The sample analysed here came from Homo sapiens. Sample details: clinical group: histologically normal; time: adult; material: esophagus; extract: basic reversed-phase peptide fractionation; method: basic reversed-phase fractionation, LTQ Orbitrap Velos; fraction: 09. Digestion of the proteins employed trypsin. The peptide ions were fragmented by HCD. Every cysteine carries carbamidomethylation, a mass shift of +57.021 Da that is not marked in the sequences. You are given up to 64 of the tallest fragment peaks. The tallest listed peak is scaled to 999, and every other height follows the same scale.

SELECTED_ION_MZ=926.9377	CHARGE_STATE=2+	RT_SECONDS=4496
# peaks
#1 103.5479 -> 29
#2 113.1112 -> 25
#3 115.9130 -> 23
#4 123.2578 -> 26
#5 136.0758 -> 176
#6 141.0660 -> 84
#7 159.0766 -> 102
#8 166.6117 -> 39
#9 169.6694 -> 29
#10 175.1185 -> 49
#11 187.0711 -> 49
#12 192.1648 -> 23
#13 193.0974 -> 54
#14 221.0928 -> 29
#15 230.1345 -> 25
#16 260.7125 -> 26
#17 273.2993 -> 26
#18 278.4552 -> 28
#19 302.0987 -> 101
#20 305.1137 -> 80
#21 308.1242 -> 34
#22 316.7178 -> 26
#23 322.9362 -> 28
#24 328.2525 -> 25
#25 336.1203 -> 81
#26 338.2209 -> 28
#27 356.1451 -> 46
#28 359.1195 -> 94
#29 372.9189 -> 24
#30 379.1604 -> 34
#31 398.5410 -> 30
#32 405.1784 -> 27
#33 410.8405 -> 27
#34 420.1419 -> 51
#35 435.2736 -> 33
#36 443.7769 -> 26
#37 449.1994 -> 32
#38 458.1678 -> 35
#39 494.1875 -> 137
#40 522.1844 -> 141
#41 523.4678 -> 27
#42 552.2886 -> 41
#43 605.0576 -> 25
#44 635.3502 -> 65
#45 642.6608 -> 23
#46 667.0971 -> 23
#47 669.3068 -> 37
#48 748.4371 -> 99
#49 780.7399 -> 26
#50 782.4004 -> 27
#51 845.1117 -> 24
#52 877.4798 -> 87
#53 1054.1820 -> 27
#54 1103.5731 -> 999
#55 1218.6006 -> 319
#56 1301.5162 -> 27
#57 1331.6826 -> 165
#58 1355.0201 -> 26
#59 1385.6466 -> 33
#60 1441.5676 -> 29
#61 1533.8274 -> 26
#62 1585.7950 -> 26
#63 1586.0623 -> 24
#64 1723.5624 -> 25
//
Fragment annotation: {"y9": 1103.5731, "y10": 1218.6006, "Y immonium": 136.0758, "y11": 1331.6826, "b5": 522.1844, "a5": 494.1875, "a2": 159.0766, "b3": 302.0987, "y6": 748.4371, "b4": 359.1195, "y7": 877.4798, "DGY internal": 336.1203, "y5": 635.3502, "GY-CO internal": 193.0974, "y1": 175.1185, "b2": 187.0711, "PEE internal": 356.1451, "y9(2+)": 552.2886, "PEELAE internal": 669.3068, "y3": 435.2736, "DGYI internal": 449.1994, "GY internal": 221.0928}
Top hit: N(+0.98)ADGYIDPEELAEIFR (prob. 99%)
PTMs: deamidation on N1 | Mass error: +4.4 ppm | Protein: Troponin C, skeletal muscle (TNNC2, P02585) | Protein's organism: Homo sapiens | Neutral mass: 1851.861 Da | Order not fixed by the main ion series: N1-A2, P8-E9, A12-E13, I14-F15